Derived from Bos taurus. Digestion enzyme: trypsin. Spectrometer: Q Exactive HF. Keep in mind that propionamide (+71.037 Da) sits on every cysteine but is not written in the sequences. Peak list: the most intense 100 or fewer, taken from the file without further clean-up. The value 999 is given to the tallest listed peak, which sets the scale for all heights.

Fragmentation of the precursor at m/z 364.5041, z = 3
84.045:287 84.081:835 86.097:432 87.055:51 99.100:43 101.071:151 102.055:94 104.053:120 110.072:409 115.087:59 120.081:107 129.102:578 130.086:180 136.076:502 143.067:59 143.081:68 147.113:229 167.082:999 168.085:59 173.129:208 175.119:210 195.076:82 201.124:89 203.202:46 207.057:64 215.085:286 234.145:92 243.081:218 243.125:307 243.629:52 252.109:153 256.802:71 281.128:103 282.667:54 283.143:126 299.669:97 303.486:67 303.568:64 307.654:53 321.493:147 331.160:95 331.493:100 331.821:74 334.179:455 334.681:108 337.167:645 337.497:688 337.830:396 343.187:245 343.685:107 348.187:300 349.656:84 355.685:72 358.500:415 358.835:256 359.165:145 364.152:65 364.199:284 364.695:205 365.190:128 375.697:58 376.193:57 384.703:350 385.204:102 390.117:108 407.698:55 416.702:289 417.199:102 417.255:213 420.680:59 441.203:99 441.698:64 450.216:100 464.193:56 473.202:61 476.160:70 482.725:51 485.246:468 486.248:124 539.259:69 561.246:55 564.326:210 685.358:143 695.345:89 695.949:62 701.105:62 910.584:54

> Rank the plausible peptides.
QMM(ox)SIHNSK, probability 99%

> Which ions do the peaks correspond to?
84.05	immonium Q-17
84.08	immonium K-17
86.10	immonium L/I
87.06	immonium N
101.07	a1
104.05	immonium M
110.07	immonium H
129.10	y1-18
130.09	y1-17
147.11	y1
234.15	y2
243.08	b2-17
243.13	y4(2+)
243.63	y4(2+) 13C
299.67	y5(2+)
331.16	y3-17
334.18	y6-18(2+)
334.68	y6-18(2+) 13C
343.19	y6(2+)
348.19	y3
358.50	precursor-18(3+)
358.84	precursor-18(3+) 13C
359.17	precursor-18(3+) 13C2
384.70	y7-64(2+)
385.20	y7-64(2+) 13C
390.12	b3-17
407.70	y7-18(2+)
416.70	y7(2+)
417.20	y7(2+) 13C
420.68	b7-18(2+)
464.19	b8-18(2+)
473.20	b8(2+)
476.16	b4-18
485.25	y4
486.25	y4 13C
685.36	y6

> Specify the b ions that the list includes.
b8.

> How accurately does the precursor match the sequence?
The deviation from the calculated m/z of 364.5039 is +0.5 ppm.

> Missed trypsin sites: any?
No site was missed.

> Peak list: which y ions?
y1, y2, y3, y4, y5, y6 and y7.